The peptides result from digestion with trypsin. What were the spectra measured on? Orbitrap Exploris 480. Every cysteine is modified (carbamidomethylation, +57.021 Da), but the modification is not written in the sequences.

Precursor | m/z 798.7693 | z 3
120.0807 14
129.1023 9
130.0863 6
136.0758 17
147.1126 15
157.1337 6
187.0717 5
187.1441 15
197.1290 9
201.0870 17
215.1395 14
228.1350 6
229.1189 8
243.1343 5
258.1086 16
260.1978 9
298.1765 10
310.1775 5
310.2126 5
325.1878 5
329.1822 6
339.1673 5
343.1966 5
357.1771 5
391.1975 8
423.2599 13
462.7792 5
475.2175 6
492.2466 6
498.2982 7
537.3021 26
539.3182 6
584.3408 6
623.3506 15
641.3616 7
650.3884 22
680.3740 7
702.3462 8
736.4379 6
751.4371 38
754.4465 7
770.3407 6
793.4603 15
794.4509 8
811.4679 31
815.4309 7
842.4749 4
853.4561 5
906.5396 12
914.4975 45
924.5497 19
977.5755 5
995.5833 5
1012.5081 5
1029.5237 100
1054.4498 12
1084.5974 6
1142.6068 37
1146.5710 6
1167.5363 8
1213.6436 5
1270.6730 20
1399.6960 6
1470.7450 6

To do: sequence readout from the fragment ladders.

For the precursor at m/z 798.7693 in charge state 3+, the neutral mass is 2393.286 Da.

From a start of water plus a proton (19.018), the y ions read from the C-terminal end:
y1 147.1126: +128.0948 = K
y2 260.1978: +113.0852 = L/I
y3 423.2599: +163.0621 = Y
y4 537.3021: +114.0422 = N
y5 650.3884: +113.0863 = L/I
y6 751.4371: +101.0487 = T
y7 914.4975: +163.0604 = Y
y8 1029.5237: +115.0262 = D
y9 1142.6068: +113.0831 = L/I
y10 1213.6436: +71.0368 = A
y11 1270.6730: +57.0294 = G
y12 1399.6960: +129.0230 = E
y13 1470.7450: +71.0490 = A
Spacing between the final y ion and MH+: 923.55 = a gap that this step does not resolve

Stepping through the b ions from the N-terminus, beginning from a proton (1.007):
b2 215.1395: +214.1322 = a gap consistent with L/I + T
b ion 584.3408: +369.2013 = a gap that this step does not resolve
b ion 641.3616: +57.0208 = G
b ion 754.4465: +113.0849 = L/I
b ion 811.4679: +57.0214 = G
b ion 924.5497: +113.0818 = L/I
b ion 995.5833: +71.0336 = A

These singly charged ions give only part of the sequence: [214.1322][369.2013]GLGLAEGALDYTLNYLK. L = Leu or Ile.

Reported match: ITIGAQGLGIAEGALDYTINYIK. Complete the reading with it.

Gap 214.1322 -> IT (214.132)
Gap 369.2013 -> IGAQ (369.201)
Whole peptide: calculated 2393.284 Da, measured 2393.286.

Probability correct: 0.99
Explained peaks: 129.1023 (y_1-H2O), 130.0863 (y_1-NH3), 136.0758 (imm(Y)), 147.1126 (y_1), 187.0717 (EG internal), 187.1441 (a_2), 197.1290 (b_2-H2O), 201.0870 (AE internal), 215.1395 (b_2), 228.1350 (IN internal), 229.1189 (LD internal), 258.1086 (AEG internal), 260.1978 (y_2), 310.2126 (b_3-H2O), 329.1822 (TIN internal), 343.1966 (TIGA internal), 357.1771 (GALD internal), 391.1975 (INY internal), 423.2599 (y_3), 492.2466 (YTIN internal), 537.3021 (y_4), 584.3408 (b_6), 623.3506 (b_7-H2O), 641.3616 (b_7), 650.3884 (y_5), 736.4379 (b_8-H2O), 751.4371 (y_6), 754.4465 (b_8), 793.4603 (b_9-H2O), 811.4679 (b_9), 906.5396 (b_10-H2O), 914.4975 (y_7), 924.5497 (b_10), 977.5755 (b_11-H2O), 995.5833 (b_11), 1012.5081 (y_8-NH3), 1029.5237 (y_8), 1142.6068 (y_9), 1213.6436 (y_10), 1270.6730 (y_11), 1399.6960 (y_12), 1470.7450 (y_13)